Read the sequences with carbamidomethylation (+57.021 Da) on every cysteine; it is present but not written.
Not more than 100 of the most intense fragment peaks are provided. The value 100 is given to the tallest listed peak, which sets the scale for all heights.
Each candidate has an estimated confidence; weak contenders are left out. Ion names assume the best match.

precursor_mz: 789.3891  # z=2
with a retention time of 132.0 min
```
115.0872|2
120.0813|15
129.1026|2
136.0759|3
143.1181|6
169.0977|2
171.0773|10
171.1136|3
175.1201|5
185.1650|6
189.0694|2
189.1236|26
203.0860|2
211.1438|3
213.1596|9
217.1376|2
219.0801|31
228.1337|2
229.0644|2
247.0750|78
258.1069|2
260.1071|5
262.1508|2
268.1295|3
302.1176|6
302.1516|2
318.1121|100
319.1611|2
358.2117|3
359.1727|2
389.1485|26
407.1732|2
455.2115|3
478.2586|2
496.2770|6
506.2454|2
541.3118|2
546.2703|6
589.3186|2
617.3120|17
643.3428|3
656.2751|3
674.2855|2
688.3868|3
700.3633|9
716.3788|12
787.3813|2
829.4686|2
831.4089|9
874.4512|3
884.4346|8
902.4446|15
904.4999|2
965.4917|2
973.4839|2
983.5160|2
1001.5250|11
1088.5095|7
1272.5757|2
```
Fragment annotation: 120.0813 [Imm-F]; 169.0977 [int. AP]; 171.1136 [y(2)-H2O]; 185.1650 [int. VL-CO]; 189.0694 [int. GM]; 189.1236 [y(2)]; 203.0860 [int. MA]; 211.1438 [int. PL]; 213.1596 [int. VL]; 219.0801 [a(2)]; 229.0644 [b(2)-H2O]; 247.0750 [b(2)]; 260.1071 [int. GMA]; 302.1516 [int. MAV]; 318.1121 [b(3)]; 358.2117 [int. PLF]; 359.1727 [int. GMAV]; 389.1485 [b(4)]; 407.1732 [int. FGMA]; 496.2770 [int. PSTPL]; 617.3120 [int. PLFGMA]; 643.3428 [int. PSTPLF]; 656.2751 [b(7)-H2O]; 674.2855 [b(7)]; 904.4999 [y(9)]; 1088.5095 [b(11)]; 1272.5757 [b(13)-H2O]
Proposed peptide: DMAAPSTPLFGMAVLG
Certainty: good
Competing matches: -
Modifications: none
Elemental formula: C70H112N16O21S2
Calculated mass: 1576.7629 Da
Precursor error: +0.4 ppm
Share of listed intensity explained: 71%
Cleavages seen: 6 of 15
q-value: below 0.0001
Neutral mass: 1576.764 Da
Order not shown by the fragments: D1-M2, P5-T7, P8-G11, M12-V14, L15-G16

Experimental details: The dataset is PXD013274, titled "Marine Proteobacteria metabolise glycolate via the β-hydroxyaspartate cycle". Source species: Paracoccus denitrificans PD1222. Conditions of this sample: strain: PD1222; material: cells; time: mid-exponential phase; extract: SDS lysate, tryptic peptides (SP3). The proteins had been digested by trypsin. Instrument of acquisition: Q Exactive.